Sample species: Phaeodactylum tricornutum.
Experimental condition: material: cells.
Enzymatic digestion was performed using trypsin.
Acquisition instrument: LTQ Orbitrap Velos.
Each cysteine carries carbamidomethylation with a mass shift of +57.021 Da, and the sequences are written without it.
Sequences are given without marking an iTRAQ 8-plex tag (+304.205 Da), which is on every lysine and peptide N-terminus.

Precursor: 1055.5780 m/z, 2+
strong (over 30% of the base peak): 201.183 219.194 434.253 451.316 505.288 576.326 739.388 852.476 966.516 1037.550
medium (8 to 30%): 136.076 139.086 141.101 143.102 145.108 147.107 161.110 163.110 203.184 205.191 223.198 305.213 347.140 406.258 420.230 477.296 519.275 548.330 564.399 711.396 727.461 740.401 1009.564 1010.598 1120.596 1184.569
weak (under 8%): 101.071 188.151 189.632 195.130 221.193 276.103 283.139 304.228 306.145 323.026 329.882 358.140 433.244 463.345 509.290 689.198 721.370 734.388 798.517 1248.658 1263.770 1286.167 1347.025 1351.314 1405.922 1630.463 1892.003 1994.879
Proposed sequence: EAAYLNAM(ox)QAYLK (confidence 0.99)
PTMs: oxidation on M8; Elemental formula: C81[13C]14H152N22[15N]2O27S; Theoretical neutral mass: 2109.1390 Da; Error: +1.2 ppm; Bonds covered: 10 of 12; From protein: Uncharacterized protein (PTTT1_LOCUS765, A0A8J9WZ54); Position in protein: 36-48; Organism: Phaeodactylum tricornutum; Observed mass: 2109.141 Da
Assignments:
* 101.071 = immonium Q
* 136.076 = immonium Y
* 305.213 = tag ion
* 306.145 = int(AAY)
* 406.258 = a1
* 434.253 = b1
* 451.316 = y1
* 477.296 = a2
* 505.288 = b2
* 548.330 = a3
* 564.399 = y2
* 576.326 = b3
* 711.396 = a4
* 727.461 = y3
* 739.388 = b4
* 852.476 = b5
* 966.516 = b6
* 1037.550 = b7